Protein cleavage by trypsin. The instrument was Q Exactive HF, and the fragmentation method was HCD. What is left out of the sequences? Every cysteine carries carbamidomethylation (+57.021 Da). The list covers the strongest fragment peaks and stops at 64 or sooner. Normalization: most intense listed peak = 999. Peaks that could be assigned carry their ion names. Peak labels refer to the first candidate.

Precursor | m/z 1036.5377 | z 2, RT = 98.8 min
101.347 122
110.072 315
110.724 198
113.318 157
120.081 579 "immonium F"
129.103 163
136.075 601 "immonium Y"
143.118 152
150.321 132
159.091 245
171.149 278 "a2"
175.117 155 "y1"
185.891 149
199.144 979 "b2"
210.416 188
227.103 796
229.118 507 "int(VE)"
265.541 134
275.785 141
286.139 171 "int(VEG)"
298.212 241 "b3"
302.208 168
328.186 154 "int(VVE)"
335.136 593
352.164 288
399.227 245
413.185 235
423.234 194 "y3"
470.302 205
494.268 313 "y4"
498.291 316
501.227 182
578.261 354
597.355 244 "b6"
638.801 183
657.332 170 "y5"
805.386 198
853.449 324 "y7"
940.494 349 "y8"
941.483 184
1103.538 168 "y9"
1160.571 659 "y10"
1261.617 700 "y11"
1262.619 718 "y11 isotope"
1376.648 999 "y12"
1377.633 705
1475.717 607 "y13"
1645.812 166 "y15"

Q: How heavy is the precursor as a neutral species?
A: 2071.061 Da, i.e. (m/z − 1.00728) × 2.

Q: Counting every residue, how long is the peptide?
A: Number of residues: 19.

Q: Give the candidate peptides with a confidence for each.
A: VVVEGLVDTGYSPVYAFTR, probability 0.99